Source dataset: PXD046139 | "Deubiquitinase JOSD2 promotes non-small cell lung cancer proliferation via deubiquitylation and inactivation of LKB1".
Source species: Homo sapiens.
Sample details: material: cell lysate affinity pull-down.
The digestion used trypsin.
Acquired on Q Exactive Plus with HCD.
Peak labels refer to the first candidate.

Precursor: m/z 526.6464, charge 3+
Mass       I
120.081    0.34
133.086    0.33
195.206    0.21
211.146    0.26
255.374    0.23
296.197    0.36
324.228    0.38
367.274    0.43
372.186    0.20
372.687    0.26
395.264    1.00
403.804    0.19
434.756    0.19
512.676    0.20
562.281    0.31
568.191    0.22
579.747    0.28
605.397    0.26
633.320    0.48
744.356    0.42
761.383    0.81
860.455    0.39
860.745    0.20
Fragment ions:
mz,ion
562.281,y(5)
633.320,y(6) +A
761.383,y(7) +Q
860.455,y(8) +V
296.197,b(3) +(+26)-VLG
395.264,b(4) +V
605.397,b(6) +PI
744.356,y(7)-NH3
372.186,y(7)-H2O²⁺
372.687,y(7)-NH3²⁺
211.146,int(PI)
324.228,int(PII)
Shortlist:
- (+26)-VLGVPIIVQASQAEK (probable, 90%)
Modified residues: an acetaldehyde adduct on the N-terminus
Calculated monoisotopic mass: 1576.9188 Da
Cleavages seen: 7 of 14
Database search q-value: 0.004
Protein: RNA-binding protein 39 (RBM39, Q14498)
Observed mass: 1576.917 Da